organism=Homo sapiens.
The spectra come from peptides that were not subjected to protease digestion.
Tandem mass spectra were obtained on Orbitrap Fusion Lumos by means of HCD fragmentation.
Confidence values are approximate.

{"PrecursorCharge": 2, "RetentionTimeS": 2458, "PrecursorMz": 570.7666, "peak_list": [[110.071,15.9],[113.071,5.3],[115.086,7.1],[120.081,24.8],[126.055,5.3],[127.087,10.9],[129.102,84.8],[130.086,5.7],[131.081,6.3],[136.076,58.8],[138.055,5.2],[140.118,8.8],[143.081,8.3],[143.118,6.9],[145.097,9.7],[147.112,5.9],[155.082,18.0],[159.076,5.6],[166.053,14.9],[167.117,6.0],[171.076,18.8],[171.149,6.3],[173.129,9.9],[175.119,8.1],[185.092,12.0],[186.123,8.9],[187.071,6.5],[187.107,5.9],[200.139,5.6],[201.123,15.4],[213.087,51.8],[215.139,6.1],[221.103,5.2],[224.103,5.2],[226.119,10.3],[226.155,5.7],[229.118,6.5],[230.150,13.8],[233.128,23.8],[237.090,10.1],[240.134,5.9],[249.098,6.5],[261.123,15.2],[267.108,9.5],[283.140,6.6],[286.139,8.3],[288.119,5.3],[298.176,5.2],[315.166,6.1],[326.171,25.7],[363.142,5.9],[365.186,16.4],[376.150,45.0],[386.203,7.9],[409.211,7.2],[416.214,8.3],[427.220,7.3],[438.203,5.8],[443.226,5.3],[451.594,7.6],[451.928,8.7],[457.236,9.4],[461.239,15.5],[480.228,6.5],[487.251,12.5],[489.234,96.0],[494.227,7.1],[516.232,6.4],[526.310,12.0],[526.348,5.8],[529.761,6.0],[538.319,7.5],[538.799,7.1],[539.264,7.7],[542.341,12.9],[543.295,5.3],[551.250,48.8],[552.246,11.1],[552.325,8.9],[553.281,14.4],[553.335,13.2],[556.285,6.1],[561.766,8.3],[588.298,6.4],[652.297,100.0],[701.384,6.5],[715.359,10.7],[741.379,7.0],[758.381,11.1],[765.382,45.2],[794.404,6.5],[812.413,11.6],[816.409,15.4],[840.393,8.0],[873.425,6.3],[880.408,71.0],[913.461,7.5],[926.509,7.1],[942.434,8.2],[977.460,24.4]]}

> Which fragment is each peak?
y1+ 166.053
y2+ 237.090
y3+ 365.186
y4+ 494.227
y5+ 551.250
y6+ 652.297
y7+ 765.382
y8+ 880.408
y9+ 977.460
b2+ 261.123
b3+ 376.150
b4+ 489.234
y5-CH4SO+ 487.251
y6-CH4SO+ 588.298
y7-CH4SO+ 701.384
y8-CH4SO+ 816.409
y9-CH4SO+ 913.461
y9-H2O++ 480.228
a2+ 233.128
a4+ 461.239
precursor-H2O++ 561.766
int(TG-CO) 131.081
int(TG) 159.076
int(PD-CO) 185.092
int(GE) 187.071
int(KA) 200.139
int(DI-CO) 201.123
int(PD) 213.087
int(IT) 215.139
int(DI) 229.118
int(TGE) 288.119
int(GEK) 315.166
int(PDI) 326.171
int(GEKA) 386.203
int(TGEK) 416.214
int(PDIT) 427.220
Imm-Y 136.076

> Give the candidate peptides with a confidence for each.
YPDITGEKAM[+15.9949]
Probability: 0.99

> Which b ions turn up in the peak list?
b2, b3 and b4.

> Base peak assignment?
It is y6+ at m/z 652.297: the last 6 residues (TGEKAM), charge 1+.

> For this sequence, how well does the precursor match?
The calculated m/z comes out at 570.7657, for an error of +1.6 ppm.